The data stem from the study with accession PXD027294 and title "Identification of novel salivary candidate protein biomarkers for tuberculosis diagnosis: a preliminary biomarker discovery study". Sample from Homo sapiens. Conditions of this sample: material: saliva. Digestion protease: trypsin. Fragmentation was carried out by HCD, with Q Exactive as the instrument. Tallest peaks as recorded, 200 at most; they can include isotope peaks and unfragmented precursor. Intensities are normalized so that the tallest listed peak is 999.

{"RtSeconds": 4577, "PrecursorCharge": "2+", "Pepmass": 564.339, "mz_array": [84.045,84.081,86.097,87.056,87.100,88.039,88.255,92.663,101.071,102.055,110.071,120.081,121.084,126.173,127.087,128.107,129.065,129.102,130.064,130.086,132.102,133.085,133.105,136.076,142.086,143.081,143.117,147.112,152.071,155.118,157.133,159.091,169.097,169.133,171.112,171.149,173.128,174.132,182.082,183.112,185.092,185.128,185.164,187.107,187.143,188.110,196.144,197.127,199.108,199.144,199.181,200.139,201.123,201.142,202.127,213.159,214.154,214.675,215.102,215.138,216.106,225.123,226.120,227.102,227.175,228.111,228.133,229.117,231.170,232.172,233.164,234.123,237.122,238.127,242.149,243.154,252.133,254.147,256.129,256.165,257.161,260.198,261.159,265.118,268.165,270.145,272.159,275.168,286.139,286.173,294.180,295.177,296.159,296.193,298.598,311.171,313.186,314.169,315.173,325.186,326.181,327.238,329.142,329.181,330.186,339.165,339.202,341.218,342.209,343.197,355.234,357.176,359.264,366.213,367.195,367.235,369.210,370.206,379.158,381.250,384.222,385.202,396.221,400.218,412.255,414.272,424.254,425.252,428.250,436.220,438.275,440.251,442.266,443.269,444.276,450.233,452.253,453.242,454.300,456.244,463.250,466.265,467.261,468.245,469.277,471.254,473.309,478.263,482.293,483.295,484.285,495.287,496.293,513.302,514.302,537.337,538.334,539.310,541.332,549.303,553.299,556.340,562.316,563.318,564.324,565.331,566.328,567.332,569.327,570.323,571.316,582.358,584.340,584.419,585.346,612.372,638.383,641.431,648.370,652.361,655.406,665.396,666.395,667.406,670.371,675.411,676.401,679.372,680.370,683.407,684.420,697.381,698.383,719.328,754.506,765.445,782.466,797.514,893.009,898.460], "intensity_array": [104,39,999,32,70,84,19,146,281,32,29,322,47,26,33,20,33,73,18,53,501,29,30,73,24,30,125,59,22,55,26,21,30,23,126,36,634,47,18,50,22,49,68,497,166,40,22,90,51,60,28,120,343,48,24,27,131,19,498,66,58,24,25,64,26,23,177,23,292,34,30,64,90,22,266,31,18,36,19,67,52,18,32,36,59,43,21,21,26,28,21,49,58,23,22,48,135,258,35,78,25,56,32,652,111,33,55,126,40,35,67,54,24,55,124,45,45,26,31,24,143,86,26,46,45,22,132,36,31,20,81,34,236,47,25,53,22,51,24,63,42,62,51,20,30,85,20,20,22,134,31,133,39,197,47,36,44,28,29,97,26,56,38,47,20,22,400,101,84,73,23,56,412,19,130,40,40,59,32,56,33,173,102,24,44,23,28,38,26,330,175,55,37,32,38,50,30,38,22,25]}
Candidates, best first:
#1 TVQIAAVVDVI (prob. 99%)
Modified residues: none
Molecular formula: C51H90N12O16
Theoretical neutral mass: 1126.6598 Da
Matched intensity: 61%
From protein: Prolactin-inducible protein (PIP, P12273)
Position in protein: 107-117
Taxon: Homo sapiens
Identified fragments: 132.10 is y1 | 231.17 is y2 | 201.12 is b2 | 329.18 is b3 | 442.27 is b4 | 513.30 is b5 | 584.34 is b6 | 683.41 is b7 | 213.16 is y2-H2O | 183.11 is b2-H2O | 311.17 is b3-H2O | 424.25 is b4-H2O | 495.29 is b5-H2O | 566.33 is b6-H2O | 665.40 is b7-H2O | 765.45 is b8-NH3 | 173.13 is a2 | 414.27 is a4 | 143.08 is internal AA | 143.12 is internal AV-CO | 157.13 is internal IA-CO | 171.11 is internal AV | 171.15 is internal VV-CO | 185.13 is internal IA | 187.11 is internal VD-CO | 199.14 is internal VV | 200.14 is internal VQ-CO | 214.15 is internal QI-CO | 215.10 is internal VD | 228.13 is internal VQ | 242.15 is internal QI | 256.17 is internal IAA | 313.19 is internal QIA | 314.17 is internal VVD | 341.22 is internal VQI | 355.23 is internal IAAV | 384.22 is internal QIAA | 412.26 is internal VQIA | 84.05 is immonium Q-NH3 | 86.10 is immonium L/I | 88.04 is immonium D | 101.07 is immonium Q | 87.10 is immonium L/I M+1 | 133.11 is y1 M+1 | 174.13 is a2 M+1 | 188.11 is internal VD-CO M+1 | 202.13 is b2 M+1 | 216.11 is internal VD M+1 | 232.17 is y2 M+1 | 243.15 is internal QI M+1 | 315.17 is internal VVD M+1 | 330.19 is b3 M+1 | 443.27 is b4 M+1 | 444.28 is b4 M+2 | 496.29 is b5-H2O M+1 | 514.30 is b5 M+1 | 567.33 is b6-H2O M+1 | 585.35 is b6 M+1 | 666.40 is b7-H2O M+1